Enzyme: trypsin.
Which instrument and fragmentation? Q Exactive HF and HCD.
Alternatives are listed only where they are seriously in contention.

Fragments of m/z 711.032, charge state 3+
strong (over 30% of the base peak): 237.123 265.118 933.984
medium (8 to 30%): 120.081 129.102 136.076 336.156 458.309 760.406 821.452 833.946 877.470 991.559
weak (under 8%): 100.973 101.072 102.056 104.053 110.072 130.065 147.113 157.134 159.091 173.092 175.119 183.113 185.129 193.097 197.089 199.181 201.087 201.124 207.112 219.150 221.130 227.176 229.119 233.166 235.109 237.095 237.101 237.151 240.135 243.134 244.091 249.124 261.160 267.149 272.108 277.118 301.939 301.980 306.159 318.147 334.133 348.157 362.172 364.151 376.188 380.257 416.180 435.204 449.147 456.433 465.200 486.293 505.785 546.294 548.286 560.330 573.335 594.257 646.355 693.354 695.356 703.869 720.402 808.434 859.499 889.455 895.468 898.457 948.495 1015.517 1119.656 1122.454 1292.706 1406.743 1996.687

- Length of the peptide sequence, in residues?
  Residue count: 19.

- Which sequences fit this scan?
  TYAEFIDGDKGLTFDGLLR (confidence 0.99)

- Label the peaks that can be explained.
  102.056 imm. E, 120.081 imm. F, 136.076 imm. Y, 173.092 int AE-CO, 175.119 y1+, 199.181 int LL-CO, 201.087 int AE, 201.124 int ID-CO, 207.112 int YA-CO, 221.130 int TF-CO, 227.176 int LL, 229.119 int ID, 233.166 int FI-CO, 235.109 int YA, 237.123 a2+, 249.124 int TF, 261.160 int FI, 265.118 b2+, 277.118 int EF, 318.147 b3-H2O+, 336.156 b3+, 348.157 int AEF, 364.151 int YAE, 376.188 int FID, 416.180 int DGDK, 458.309 y4+, 465.200 b4+, 560.330 y10++, 573.335 y5+, 594.257 b5-H2O+, 646.355 y12++, 695.356 y13-NH3++, 703.869 y13++, 720.402 y6+, 760.406 y14++, 821.452 y7+, 833.946 y15++, 889.455 y16-H2O++, 898.457 y16++, 933.984 y17++, 991.559 y9+, 1015.517 y18++, 1119.656 y10+

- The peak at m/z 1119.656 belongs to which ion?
  m/z 1119.656 is due to y10+, that is, the last 10 residues (KGLTFDGLLR), charge 1+.

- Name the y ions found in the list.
  y1, y4, y5, y6, y7, y9, y10, y12, y13, y14, y15, y16, y17 and y18.

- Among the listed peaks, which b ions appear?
  b2, b3 and b4.